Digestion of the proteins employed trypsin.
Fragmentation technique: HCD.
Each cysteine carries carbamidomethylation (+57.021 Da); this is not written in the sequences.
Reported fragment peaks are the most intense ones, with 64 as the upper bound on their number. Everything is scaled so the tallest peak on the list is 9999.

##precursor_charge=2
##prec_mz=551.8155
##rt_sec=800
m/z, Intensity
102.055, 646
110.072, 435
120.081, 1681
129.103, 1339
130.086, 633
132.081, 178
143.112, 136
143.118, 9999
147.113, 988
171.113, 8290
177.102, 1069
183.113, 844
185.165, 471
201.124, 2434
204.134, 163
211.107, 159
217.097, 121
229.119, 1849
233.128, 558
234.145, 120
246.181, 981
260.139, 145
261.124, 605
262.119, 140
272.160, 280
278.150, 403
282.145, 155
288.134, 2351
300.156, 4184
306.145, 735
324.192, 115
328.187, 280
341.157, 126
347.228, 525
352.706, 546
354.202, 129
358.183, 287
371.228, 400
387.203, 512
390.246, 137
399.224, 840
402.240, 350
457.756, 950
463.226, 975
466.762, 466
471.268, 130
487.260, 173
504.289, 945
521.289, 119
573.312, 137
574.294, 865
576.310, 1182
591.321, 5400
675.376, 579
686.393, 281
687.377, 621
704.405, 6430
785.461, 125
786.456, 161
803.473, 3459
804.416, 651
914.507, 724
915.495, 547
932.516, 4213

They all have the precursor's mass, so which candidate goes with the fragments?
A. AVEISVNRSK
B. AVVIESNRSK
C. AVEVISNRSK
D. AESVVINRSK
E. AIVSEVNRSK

AVEVISNRSK (C).

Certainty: 0.99
What each peak is:
| m/z | ion |
|---|---|
| 102.055 | immonium E |
| 129.103 | y(1)-H2O |
| 130.086 | y(1)-NH3 |
| 143.118 | a(2) |
| 147.113 | y(1) |
| 171.113 | b(2) |
| 183.113 | int IS-H2O |
| 201.124 | int IS |
| 211.107 | int VE-H2O |
| 229.119 | int VE |
| 234.145 | y(2) |
| 272.160 | a(3) |
| 282.145 | b(3)-H2O |
| 300.156 | b(3) |
| 328.187 | int VEV |
| 352.706 | y(6)^2 |
| 358.183 | int SNR |
| 371.228 | a(4) |
| 390.246 | y(3) |
| 399.224 | b(4) |
| 402.240 | y(7)^2 |
| 457.756 | y(8)-H2O^2 |
| 466.762 | y(8)^2 |
| 471.268 | int ISNR |
| 487.260 | y(4)-NH3 |
| 504.289 | y(4) |
| 573.312 | y(5)-H2O |
| 574.294 | y(5)-NH3 |
| 591.321 | y(5) |
| 686.393 | y(6)-H2O |
| 687.377 | y(6)-NH3 |
| 704.405 | y(6) |
| 785.461 | y(7)-H2O |
| 803.473 | y(7) |
| 914.507 | y(8)-H2O |
| 915.495 | y(8)-NH3 |
| 932.516 | y(8) |